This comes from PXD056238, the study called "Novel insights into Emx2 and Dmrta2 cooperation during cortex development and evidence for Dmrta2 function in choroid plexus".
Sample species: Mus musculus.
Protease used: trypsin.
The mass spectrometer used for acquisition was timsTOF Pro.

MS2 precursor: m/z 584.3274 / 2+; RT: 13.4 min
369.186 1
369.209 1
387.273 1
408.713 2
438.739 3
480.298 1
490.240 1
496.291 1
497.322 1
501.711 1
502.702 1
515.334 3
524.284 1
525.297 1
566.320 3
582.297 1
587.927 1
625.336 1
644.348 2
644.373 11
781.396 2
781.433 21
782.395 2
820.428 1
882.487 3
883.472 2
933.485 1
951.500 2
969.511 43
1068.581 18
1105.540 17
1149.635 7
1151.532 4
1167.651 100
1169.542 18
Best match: no peptide assigned